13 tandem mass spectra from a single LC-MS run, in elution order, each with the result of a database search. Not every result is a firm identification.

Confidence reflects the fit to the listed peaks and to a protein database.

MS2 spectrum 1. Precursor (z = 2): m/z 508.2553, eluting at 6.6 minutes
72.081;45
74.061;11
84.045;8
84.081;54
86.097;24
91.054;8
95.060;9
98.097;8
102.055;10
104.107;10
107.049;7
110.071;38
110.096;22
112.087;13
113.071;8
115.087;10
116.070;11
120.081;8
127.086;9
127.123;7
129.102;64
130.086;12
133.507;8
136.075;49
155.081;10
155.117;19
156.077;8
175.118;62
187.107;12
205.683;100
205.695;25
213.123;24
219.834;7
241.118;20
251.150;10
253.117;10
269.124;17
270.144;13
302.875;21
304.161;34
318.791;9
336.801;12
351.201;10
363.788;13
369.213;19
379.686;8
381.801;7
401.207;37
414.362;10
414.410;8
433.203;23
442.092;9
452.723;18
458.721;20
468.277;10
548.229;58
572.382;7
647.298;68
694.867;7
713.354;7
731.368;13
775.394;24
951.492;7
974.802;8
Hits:
* (+26)-VDKVDEER 70%
Fragment annotation: imm V = 72.081 | imm E-H2O = 84.045 | imm K-NH3 = 84.081 | a_1+ = 98.097 | imm E = 102.055 | imm R-NH3 = 112.087 | y_1+ = 175.118 | a_2+ = 213.123 | b_2+ = 241.118 | y_2+ = 304.161 | b_3-H2O+ = 351.201 | b_3+ = 369.213 | y_6-NH3++ = 379.686 | y_3+ = 433.203 | b_4+ = 468.277 | y_4+ = 548.229 | y_5+ = 647.298 | y_6+ = 775.394

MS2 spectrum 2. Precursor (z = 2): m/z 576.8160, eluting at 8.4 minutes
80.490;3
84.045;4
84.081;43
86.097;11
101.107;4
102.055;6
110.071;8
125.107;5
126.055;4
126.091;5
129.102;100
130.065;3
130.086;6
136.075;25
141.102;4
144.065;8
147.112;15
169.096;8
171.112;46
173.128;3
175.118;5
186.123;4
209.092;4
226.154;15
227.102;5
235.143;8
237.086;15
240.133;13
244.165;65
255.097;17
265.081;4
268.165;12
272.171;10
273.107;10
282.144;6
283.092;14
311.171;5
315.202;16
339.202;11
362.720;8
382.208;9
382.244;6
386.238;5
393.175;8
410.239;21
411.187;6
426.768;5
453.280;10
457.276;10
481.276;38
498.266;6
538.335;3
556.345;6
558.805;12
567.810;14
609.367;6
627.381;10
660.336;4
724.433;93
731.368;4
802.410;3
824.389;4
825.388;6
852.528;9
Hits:
* (ac)-EEKPAVAAAPK 75%
Fragment annotation: imm E-H2O = 84.045 | imm K-NH3 = 84.081 | imm K = 101.107 | imm E = 102.055 | y_1-H2O+ = 129.102 | y_1-NH3+ = 130.086 | a_1+ = 144.065 | y_1+ = 147.112 | y_2-H2O+ = 226.154 | AAP internal = 240.133 | y_2+ = 244.165 | PAV internal = 268.165 | a_2+ = 273.107 | b_2-H2O+ = 283.092 | AAAP internal = 311.171 | y_3+ = 315.202 | PAVA internal = 339.202 | y_8++ = 362.720 | y_4+ = 386.238 | PAVAA internal = 410.239 | b_3-H2O+ = 411.187 | y_9++ = 426.768 | y_5+ = 457.276 | PAVAAA internal = 481.276 | y_6+ = 556.345 | p-H2O++ = 567.810 | y_7+ = 627.381 | y_8+ = 724.433 | y_9+ = 852.528

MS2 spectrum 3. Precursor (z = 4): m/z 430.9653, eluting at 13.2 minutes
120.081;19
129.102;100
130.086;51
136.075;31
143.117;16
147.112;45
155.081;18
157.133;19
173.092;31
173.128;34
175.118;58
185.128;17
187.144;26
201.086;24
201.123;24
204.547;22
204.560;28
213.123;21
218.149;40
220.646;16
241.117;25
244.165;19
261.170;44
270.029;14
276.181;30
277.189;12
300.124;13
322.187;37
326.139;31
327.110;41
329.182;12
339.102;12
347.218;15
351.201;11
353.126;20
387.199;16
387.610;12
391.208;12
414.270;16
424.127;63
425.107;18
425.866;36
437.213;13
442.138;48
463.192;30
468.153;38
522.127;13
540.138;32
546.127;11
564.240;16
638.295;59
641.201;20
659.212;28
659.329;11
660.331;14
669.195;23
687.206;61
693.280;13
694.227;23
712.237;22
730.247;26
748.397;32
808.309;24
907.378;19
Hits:
* (+26)-VDKVDEERYDVEAK 40%
Fragment annotation: y_1-H2O+ = 129.102 | y_1-NH3+ = 130.086 | imm Y = 136.075 | y_1+ = 147.112 | y_2-NH3+ = 201.123 | a_2+ = 213.123 | y_2+ = 218.149 | b_2+ = 241.117 | y_3-H2O+ = 329.182 | b_3-H2O+ = 351.201 | b_10+++ = 425.866 | ERYD internal = 564.240 | b_10++ = 638.295

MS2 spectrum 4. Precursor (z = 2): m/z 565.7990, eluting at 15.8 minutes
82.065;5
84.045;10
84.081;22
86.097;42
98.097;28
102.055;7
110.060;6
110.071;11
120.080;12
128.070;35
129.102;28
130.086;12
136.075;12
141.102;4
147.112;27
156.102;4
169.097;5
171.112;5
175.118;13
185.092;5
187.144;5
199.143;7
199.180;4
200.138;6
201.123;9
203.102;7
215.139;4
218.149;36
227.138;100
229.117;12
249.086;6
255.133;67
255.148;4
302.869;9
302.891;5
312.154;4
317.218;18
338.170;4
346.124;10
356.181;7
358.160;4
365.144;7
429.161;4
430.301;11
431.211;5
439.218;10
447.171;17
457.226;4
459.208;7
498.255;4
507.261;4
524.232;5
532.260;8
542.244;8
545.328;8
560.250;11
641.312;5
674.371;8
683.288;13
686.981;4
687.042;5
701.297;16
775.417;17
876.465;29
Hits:
* (+26)-VETTEDLVAK 90%
Matched intensity: 73%
Bond coverage: 8 of 9
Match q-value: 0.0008
Order taken from the database: V1-E2
Fragment annotation: imm E-H2O = 84.045 | imm K-NH3 = 84.081 | imm L/I = 86.097 | a_1+ = 98.097 | imm E = 102.055 | y_1-H2O+ = 129.102 | y_1-NH3+ = 130.086 | y_1+ = 147.112 | VA internal = 171.112 | TT-H2O internal = 185.092 | y_2-H2O+ = 200.138 | y_2-NH3+ = 201.123 | TT internal = 203.102 | y_2+ = 218.149 | a_2+ = 227.138 | DL internal = 229.117 | b_2+ = 255.133 | y_3+ = 317.218 | b_3-H2O+ = 338.170 | TED internal = 346.124 | b_3+ = 356.181 | EDL internal = 358.160 | y_4+ = 430.301 | b_4-H2O+ = 439.218 | TTED internal = 447.171 | b_4+ = 457.226 | TEDL internal = 459.208 | y_5+ = 545.328 | y_6+ = 674.371 | b_6-H2O+ = 683.288 | b_6+ = 701.297 | y_7+ = 775.417 | y_8+ = 876.465

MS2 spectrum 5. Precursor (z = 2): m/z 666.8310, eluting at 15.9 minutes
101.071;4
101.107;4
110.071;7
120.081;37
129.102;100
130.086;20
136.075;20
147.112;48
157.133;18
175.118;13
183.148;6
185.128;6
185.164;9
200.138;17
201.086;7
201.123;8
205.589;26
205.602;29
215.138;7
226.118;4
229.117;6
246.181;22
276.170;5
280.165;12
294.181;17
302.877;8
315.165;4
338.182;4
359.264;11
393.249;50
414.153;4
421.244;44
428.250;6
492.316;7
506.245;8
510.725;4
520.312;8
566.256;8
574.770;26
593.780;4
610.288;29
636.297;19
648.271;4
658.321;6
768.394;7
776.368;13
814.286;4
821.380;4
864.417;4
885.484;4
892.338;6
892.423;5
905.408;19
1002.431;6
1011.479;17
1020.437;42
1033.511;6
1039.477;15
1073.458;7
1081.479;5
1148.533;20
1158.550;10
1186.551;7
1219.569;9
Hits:
* IAKDEGANAFFK with a sodium ion in place of a proton (+21.982 Da) (unlocalised) 90%
Fragment annotation: imm K = 101.107 | imm F = 120.081 | y_1-H2O+ = 129.102 | y_1-NH3+ = 130.086 | y_1+ = 147.112 | a_2+ = 157.133 | b_2+ = 185.128 | AK internal = 200.138 | y_2-H2O+ = 276.170 | y_2+ = 294.181 | AKD internal = 315.165 | b_4+ = 428.250 | y_9++ = 510.725 | y_10-NH3++ = 566.256 | y_10++ = 574.770 | b_11++ = 593.780 | y_11++ = 610.288 | b_6+ = 636.297 | p-NH3++ = 658.321 | b_8+ = 821.380 | a_9+ = 864.417 | b_9+ = 892.423 | y_8+ = 905.408 | y_9-H2O+ = 1002.431 | a_10+ = 1011.479 | y_9+ = 1020.437 | b_10+ = 1039.477 | y_10+ = 1148.533 | a_11+ = 1158.550 | b_11+ = 1186.551 | y_11+ = 1219.569

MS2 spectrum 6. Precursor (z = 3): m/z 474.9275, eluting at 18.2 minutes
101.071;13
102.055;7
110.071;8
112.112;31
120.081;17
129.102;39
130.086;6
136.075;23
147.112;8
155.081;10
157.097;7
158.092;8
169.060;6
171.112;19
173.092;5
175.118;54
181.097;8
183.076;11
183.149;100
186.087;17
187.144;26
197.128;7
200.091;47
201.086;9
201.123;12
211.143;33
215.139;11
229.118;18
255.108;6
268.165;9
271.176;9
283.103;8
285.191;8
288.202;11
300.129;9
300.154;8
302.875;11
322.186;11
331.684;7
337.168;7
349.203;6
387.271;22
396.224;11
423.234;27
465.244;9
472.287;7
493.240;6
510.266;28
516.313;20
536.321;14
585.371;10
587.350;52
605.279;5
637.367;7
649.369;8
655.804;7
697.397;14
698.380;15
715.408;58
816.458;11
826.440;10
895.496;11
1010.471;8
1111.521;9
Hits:
* (+26)-ALGQNPTQAEVLR 85%
Matched intensity: 58%
Bond coverage: 11 of 12
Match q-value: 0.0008
Order taken from the database: A1-L2
Fragment annotation: imm Q = 101.071 | imm E = 102.055 | y_1-NH3+ = 158.092 | LG internal = 171.112 | AE-CO internal = 173.092 | y_1+ = 175.118 | AE-H2O internal = 183.076 | a_2+ = 183.149 | GQ internal = 186.087 | AE internal = 201.086 | EV-CO internal = 201.123 | b_2+ = 211.143 | EV internal = 229.118 | b_3+ = 268.165 | y_2-NH3+ = 271.176 | y_2+ = 288.202 | GQN internal = 300.129 | AEV internal = 300.154 | y_6-H2O++ = 349.203 | y_3+ = 387.271 | b_4+ = 396.224 | b_5-NH3+ = 493.240 | b_5+ = 510.266 | y_4+ = 516.313 | y_5+ = 587.350 | y_6-H2O+ = 697.397 | y_6-NH3+ = 698.380 | y_6+ = 715.408 | y_7+ = 816.458 | y_8-H2O+ = 895.496

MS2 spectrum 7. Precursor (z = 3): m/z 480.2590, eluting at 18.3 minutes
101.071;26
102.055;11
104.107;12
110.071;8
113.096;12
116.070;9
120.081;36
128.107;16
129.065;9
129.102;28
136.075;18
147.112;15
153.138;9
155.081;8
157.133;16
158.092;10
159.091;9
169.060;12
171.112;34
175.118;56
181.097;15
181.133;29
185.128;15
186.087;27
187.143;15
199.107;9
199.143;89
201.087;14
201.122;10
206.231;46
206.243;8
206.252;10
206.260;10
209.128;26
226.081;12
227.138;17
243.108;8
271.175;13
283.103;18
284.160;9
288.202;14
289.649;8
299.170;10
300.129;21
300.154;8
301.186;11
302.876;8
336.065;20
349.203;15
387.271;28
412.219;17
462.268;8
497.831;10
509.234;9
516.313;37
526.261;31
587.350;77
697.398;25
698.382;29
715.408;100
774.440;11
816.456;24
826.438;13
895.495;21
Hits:
* (ac)-ALGQNPTQAEVLR 85%
Matched intensity: 63%
Bond coverage: 11 of 12
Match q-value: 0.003
Order taken from the database: A1-L2
Fragment annotation: imm Q = 101.071 | imm E = 102.055 | y_1-NH3+ = 158.092 | LG internal = 171.112 | y_1+ = 175.118 | PT-H2O internal = 181.097 | GQ internal = 186.087 | PT internal = 199.107 | a_2+ = 199.143 | AE internal = 201.087 | b_2-H2O+ = 209.128 | b_2+ = 227.138 | QN internal = 243.108 | y_2-NH3+ = 271.175 | b_3+ = 284.160 | y_2+ = 288.202 | LGQ internal = 299.170 | GQN internal = 300.129 | AEV internal = 300.154 | y_6-H2O++ = 349.203 | y_3+ = 387.271 | b_4+ = 412.219 | b_5-NH3+ = 509.234 | y_4+ = 516.313 | b_5+ = 526.261 | y_5+ = 587.350 | y_6-H2O+ = 697.398 | y_6-NH3+ = 698.382 | y_6+ = 715.408 | y_7+ = 816.456 | y_8-H2O+ = 895.495

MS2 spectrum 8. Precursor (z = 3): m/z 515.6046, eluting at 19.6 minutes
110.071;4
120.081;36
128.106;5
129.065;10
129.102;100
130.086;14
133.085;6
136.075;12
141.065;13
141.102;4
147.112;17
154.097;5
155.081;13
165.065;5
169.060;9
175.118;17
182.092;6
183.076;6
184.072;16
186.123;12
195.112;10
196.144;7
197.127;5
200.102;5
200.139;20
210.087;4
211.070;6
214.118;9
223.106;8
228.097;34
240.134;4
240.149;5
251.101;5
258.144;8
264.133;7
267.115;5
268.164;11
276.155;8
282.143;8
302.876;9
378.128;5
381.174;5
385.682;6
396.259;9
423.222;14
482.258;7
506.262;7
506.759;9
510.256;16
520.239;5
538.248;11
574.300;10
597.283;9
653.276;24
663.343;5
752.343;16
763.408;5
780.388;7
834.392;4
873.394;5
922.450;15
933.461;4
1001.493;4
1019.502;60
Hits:
* (ac)-ANVAKPGLVDDFEK 85%
Matched intensity: 68%
Bond coverage: 10 of 13
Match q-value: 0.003
Order taken from the database: A1-N2, V3-A4, G7-L8
Fragment annotation: imm F = 120.081 | y_1-H2O+ = 129.102 | y_1-NH3+ = 130.086 | y_1+ = 147.112 | PG internal = 155.081 | NV-CO internal = 186.123 | a_2+ = 200.102 | AK internal = 200.139 | b_2-H2O+ = 210.087 | b_2-NH3+ = 211.070 | NV internal = 214.118 | b_2+ = 228.097 | y_2-H2O+ = 258.144 | PGL internal = 268.164 | y_2+ = 276.155 | DDF internal = 378.128 | b_4-NH3+ = 381.174 | VAKP internal = 396.259 | y_3+ = 423.222 | PGLVD internal = 482.258 | y_9++ = 510.256 | y_4-H2O+ = 520.239 | y_4+ = 538.248 | y_10++ = 574.300 | PGLVDD internal = 597.283 | y_5+ = 653.276 | b_7-NH3+ = 663.343 | y_6+ = 752.343 | y_8+ = 922.450 | y_9-H2O+ = 1001.493 | y_9+ = 1019.502

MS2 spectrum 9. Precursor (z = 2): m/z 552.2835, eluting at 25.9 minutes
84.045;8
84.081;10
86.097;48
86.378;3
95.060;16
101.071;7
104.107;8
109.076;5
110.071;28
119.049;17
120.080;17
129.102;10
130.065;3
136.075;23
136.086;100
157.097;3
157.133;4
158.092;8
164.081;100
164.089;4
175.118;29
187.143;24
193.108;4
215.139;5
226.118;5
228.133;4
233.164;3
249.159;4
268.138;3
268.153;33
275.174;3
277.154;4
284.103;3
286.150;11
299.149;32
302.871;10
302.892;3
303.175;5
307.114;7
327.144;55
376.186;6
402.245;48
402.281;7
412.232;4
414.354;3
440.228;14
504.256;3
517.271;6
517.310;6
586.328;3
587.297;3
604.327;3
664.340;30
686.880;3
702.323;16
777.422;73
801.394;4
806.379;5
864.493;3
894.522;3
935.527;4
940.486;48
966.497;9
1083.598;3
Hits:
* (+26)-HYLFDVQR 85%
Matched intensity: 75%
Bond coverage: 7 of 7
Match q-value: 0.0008
Order taken from the database: none
Fragment annotation: imm Q-NH3 = 84.045 | imm L/I = 86.097 | imm Q = 101.071 | imm H = 110.071 | imm F = 120.080 | imm Y = 136.075 | a_1+ = 136.086 | y_1-NH3+ = 158.092 | b_1+ = 164.081 | y_1+ = 175.118 | VQ internal = 228.133 | YL-CO internal = 249.159 | YL internal = 277.154 | y_2-NH3+ = 286.150 | a_2+ = 299.149 | y_2+ = 303.175 | b_2+ = 327.144 | LFD internal = 376.186 | y_3+ = 402.245 | a_3+ = 412.232 | b_3+ = 440.228 | y_4+ = 517.271 | b_4+ = 587.297 | y_5+ = 664.340 | b_5+ = 702.323 | y_6+ = 777.422 | b_6+ = 801.394 | y_7+ = 940.486

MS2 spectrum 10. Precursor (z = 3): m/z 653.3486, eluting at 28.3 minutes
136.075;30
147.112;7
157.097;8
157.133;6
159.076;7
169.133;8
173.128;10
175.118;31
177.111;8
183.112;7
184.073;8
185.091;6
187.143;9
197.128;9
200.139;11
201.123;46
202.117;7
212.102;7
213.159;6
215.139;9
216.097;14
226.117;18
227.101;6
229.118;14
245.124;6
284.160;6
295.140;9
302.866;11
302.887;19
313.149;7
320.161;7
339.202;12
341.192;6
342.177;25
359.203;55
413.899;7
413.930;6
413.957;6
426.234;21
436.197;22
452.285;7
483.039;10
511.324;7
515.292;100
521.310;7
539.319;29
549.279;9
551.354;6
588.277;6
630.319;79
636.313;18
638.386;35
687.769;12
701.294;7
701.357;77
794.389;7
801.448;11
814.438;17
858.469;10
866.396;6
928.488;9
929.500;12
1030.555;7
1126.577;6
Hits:
* SPQLLVYGATNLADGVPSR 75%
Fragment annotation: imm Y = 136.075 | a_2+ = 157.097 | VP-CO internal = 169.133 | y_1+ = 175.118 | b_2+ = 185.091 | VP internal = 197.128 | LV internal = 213.159 | TN internal = 216.097 | PQ internal = 226.117 | y_2-NH3+ = 245.124 | VPS internal = 284.160 | b_3-H2O+ = 295.140 | b_3+ = 313.149 | VYG internal = 320.161 | PQL internal = 339.202 | y_3-H2O+ = 341.192 | y_3-NH3+ = 342.177 | y_3+ = 359.203 | b_4+ = 426.234 | PQLL internal = 452.285 | a_5+ = 511.324 | y_5+ = 515.292 | b_5-H2O+ = 521.310 | b_5+ = 539.319 | PQLLV internal = 551.354 | y_6+ = 630.319 | b_6+ = 638.386 | y_7+ = 701.357 | b_7+ = 801.448 | y_8+ = 814.438 | b_8+ = 858.469 | y_9+ = 928.488 | b_9+ = 929.500 | b_10+ = 1030.555 | b_11-H2O+ = 1126.577

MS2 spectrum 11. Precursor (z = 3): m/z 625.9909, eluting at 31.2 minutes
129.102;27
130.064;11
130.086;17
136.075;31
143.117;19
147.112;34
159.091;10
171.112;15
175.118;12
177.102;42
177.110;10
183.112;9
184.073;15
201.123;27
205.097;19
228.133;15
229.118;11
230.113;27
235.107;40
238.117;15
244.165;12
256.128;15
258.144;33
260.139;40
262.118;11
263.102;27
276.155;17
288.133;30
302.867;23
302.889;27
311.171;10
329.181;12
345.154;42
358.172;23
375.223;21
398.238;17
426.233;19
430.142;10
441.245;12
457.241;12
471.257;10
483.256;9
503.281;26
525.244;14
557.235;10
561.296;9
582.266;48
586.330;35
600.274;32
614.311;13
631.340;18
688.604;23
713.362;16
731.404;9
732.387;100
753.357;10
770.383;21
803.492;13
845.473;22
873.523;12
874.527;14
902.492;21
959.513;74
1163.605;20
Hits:
* (+26)-NFGPTGIGFGGLTQQVEK 85%
Matched intensity: 71%
Bond coverage: 14 of 17
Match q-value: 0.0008
Order taken from the database: N1-F2, P4-G6
Fragment annotation: y_1-H2O+ = 129.102 | y_1-NH3+ = 130.086 | GI-CO internal = 143.117 | y_1+ = 147.112 | GI internal = 171.112 | FG-CO internal = 177.102 | VE-CO internal = 201.123 | FG internal = 205.097 | QV internal = 228.133 | VE internal = 229.118 | TQ internal = 230.113 | GPT-H2O internal = 238.117 | GPT internal = 256.128 | y_2-H2O+ = 258.144 | a_2+ = 260.139 | GFG internal = 262.118 | y_2+ = 276.155 | b_2+ = 288.133 | TGIG internal = 329.181 | b_3+ = 345.154 | TQQ internal = 358.172 | y_3+ = 375.223 | PTGIG internal = 426.233 | TQQV internal = 457.241 | y_9-H2O++ = 471.257 | y_4+ = 503.281 | b_5-H2O+ = 525.244 | b_6-H2O+ = 582.266 | b_6+ = 600.274 | y_5-NH3+ = 614.311 | y_5+ = 631.340 | b_7+ = 713.362 | y_6+ = 732.387 | b_8-NH3+ = 753.357 | b_8+ = 770.383 | y_7+ = 845.473 | y_8+ = 902.492 | y_9+ = 959.513 | y_11+ = 1163.605

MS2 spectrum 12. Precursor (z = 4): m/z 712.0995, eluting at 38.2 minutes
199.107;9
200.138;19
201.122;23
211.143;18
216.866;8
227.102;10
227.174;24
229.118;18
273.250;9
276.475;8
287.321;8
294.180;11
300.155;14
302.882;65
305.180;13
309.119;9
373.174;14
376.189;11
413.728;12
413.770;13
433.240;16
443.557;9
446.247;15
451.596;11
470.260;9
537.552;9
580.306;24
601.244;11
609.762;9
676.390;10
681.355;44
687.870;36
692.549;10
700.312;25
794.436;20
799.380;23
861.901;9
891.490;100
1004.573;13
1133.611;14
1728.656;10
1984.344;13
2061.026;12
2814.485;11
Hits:
* VEAEDLGVYYC(cam)FQGSHVPLTFGAGTK 90%
Matched intensity: 37%
Bond coverage: 8 of 25
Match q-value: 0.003
Order taken from the database: V1-E2, E4-V17, G22-A23, G24-K26
Fragment annotation: a_2+ = 201.122 | b_2+ = 229.118 | b_3+ = 300.155 | y_3+ = 305.180 | y_5+ = 433.240 | y_9++ = 446.247 | y_6+ = 580.306 | y_7+ = 681.355 | y_8+ = 794.436 | y_9+ = 891.490

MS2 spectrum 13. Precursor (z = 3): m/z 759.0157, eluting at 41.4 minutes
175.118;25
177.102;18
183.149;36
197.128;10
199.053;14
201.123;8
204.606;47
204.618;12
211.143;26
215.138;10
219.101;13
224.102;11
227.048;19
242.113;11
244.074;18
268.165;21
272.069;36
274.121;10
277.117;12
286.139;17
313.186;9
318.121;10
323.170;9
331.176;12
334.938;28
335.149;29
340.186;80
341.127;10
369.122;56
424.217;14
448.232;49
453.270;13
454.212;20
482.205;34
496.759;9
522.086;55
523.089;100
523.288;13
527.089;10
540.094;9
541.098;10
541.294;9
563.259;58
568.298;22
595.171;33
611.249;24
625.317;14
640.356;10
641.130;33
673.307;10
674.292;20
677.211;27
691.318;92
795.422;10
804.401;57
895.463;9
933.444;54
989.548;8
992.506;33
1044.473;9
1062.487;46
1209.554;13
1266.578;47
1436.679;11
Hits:
* C(cam)Q(-nh3)PLELDGLGFEELQDLC(cam)R 75%
Fragment annotation: y_1+ = 175.118 | PL-CO internal = 183.149 | PL internal = 211.143 | a_2+ = 244.074 | b_2+ = 272.069 | LC(cam) internal = 274.121 | FE internal = 277.117 | LDG internal = 286.139 | y_2-NH3+ = 318.121 | y_2+ = 335.149 | PLE internal = 340.186 | a_3+ = 341.127 | b_3+ = 369.122 | y_3+ = 448.232 | PLEL internal = 453.270 | a_4+ = 454.212 | b_4+ = 482.205 | y_4+ = 563.259 | PLELD internal = 568.298 | b_5+ = 611.249 | PLELDG internal = 625.317 | y_5-H2O+ = 673.307 | y_5-NH3+ = 674.292 | y_5+ = 691.318 | y_6+ = 804.401 | y_7+ = 933.444 | y_8-H2O+ = 1044.473 | y_8+ = 1062.487 | y_9+ = 1209.554 | y_10+ = 1266.578 | y_12+ = 1436.679

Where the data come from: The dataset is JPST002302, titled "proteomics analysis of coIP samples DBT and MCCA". The sample material stems from Mus musculus. The proteins underwent trypsin digestion. The measurements used Q Exactive as the mass spectrometer and HCD for fragmentation.